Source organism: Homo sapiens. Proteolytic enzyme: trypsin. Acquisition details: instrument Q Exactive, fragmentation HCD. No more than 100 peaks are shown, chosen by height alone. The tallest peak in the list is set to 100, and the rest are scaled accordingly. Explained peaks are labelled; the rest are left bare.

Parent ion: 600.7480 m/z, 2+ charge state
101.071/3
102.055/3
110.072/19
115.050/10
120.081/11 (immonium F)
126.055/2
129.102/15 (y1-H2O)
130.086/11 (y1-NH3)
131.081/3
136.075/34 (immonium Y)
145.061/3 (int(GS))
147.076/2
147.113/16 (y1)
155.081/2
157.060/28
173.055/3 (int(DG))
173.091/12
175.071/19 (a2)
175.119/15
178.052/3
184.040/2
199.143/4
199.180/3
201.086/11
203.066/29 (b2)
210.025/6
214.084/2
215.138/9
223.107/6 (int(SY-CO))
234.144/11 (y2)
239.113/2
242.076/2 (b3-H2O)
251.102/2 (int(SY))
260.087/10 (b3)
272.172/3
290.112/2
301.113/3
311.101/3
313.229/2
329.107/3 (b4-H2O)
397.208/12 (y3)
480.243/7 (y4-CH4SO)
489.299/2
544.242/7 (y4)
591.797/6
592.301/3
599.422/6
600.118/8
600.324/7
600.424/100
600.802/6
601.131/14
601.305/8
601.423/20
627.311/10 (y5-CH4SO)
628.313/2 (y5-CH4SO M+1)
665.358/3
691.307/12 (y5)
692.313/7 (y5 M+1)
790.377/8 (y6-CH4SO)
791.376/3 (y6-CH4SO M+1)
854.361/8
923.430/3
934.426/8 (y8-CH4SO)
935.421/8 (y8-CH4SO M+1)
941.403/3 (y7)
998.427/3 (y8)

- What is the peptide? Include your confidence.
  SDGSYFM[Oxidation]YSK, 99%